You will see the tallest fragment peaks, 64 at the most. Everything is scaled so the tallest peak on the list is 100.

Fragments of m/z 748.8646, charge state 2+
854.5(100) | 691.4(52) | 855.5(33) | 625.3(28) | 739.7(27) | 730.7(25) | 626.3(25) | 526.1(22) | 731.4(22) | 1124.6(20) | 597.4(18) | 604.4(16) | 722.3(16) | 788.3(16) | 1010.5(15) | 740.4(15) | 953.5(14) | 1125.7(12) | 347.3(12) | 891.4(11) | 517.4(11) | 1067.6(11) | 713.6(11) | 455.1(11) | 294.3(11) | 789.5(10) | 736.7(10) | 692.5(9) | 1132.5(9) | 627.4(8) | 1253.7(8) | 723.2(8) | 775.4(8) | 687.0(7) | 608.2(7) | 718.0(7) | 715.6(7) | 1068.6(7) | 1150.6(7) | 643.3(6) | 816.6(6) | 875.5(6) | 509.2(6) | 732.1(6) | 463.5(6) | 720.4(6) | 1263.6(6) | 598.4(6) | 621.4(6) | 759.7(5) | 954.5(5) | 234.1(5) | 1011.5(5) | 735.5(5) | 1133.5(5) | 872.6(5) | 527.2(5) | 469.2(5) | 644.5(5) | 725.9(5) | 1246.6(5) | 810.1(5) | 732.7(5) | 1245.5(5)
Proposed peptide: ENEGGGVYSSGIISK [99%]
Elemental formula: C63H101N17O25; Mass error: -0.5 ppm; Bond coverage: 11 of 14; Order not shown by the fragments: E1-N2, G11-I12, S14-K15
Peak annotations: y2 (234.1) | y3 (347.3) | b5-H2O (469.2) | y5 (517.4) | b6-H2O (526.1) | y6 (604.4) | b7-H2O (625.3) | b7 (643.3) | y7 (691.4) | y7 13C (692.5) | b8-H2O (788.3) | b8-H2O 13C (789.5) | y8 (854.5) | y8 13C (855.5) | y9 (953.5) | y9 13C (954.5) | y10 (1010.5) | y10 13C (1011.5) | y11 (1067.6) | y11 13C (1068.6) | y12 (1124.6) | y12 13C (1125.7) | b12-H2O (1132.5) | b12 (1150.6) | b13-H2O (1245.5) | b13-NH3 (1246.6) | y13 (1253.7) | b13 (1263.6)

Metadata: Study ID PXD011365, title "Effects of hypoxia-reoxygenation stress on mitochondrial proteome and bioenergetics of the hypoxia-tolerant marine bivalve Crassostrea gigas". Organism of origin: Magallana gigas. Digestion protease: trypsin. The fragment scans are low resolution (about ±0.5 m/z).